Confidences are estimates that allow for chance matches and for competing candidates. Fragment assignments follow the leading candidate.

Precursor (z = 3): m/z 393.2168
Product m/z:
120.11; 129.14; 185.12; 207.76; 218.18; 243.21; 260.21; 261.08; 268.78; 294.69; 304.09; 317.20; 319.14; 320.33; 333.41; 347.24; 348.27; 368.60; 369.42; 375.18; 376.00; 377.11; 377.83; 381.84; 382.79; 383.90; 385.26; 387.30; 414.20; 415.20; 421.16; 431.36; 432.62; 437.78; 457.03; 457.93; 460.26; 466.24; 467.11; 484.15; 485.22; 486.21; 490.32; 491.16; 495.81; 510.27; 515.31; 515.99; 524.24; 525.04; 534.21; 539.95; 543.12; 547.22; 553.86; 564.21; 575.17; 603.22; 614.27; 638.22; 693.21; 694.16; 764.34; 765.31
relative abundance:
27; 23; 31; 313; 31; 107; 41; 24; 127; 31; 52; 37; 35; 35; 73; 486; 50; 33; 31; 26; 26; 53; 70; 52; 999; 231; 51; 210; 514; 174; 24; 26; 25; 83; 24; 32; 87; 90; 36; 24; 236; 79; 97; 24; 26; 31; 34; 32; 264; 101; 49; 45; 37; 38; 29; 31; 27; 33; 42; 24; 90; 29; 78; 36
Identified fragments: 207.76 -> y4^2, 243.21 -> y5^2, 304.09 -> b2, 317.20 -> y3, 347.24 -> b5^2, 382.79 -> b6^2, 387.30 -> precursor-18^3, 414.20 -> y4, 415.20 -> y4 iso1, 437.78 -> y8^2, 485.22 -> y5, 486.21 -> y5 iso1, 547.22 -> b4-17, 564.21 -> b4, 614.27 -> y6, 693.21 -> b5, 694.16 -> b5 iso1, 764.34 -> b6, 765.31 -> b6 iso1
Candidate peptides:
1. FRPYEAPVAK (99%)
Chemical formula: C56H84N14O14
Bond coverage: 5 of 9
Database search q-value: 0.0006
Precursor neutral mass: 1176.629 Da

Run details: For digestion, trypsin was used. Method used for fragmentation: CID. Fragment tolerance: 0.5 m/z.